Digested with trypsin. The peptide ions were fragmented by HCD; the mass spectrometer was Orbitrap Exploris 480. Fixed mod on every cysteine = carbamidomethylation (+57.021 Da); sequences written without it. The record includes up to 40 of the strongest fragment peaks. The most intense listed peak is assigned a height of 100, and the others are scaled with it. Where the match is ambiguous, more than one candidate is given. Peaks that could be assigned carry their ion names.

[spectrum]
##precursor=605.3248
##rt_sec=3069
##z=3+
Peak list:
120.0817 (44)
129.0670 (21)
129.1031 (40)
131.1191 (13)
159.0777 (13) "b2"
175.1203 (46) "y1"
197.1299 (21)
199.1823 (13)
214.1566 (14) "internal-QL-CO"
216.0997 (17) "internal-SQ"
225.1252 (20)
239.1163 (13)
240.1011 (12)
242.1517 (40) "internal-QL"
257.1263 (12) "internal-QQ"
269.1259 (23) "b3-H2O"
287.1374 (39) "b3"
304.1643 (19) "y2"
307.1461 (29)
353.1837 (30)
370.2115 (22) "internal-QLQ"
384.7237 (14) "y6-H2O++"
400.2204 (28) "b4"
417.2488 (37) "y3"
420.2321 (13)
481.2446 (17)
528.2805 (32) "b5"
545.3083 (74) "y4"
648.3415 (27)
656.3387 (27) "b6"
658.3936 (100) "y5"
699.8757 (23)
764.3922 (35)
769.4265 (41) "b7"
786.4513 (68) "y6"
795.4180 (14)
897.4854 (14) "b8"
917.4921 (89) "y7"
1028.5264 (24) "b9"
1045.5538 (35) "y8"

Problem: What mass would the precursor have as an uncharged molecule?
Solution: The expression (m/z − 1.00728) × 3 evaluates to 1812.953 Da.

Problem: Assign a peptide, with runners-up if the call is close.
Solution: ASQLQQLQMQLQLER
How sure: 0.99

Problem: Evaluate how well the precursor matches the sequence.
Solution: The error is +0.5 ppm relative to the theoretical m/z of 605.3245.

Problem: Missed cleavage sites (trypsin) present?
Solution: None were missed.

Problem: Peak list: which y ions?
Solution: y1, y2, y3, y4, y5, y6, y7 and y8.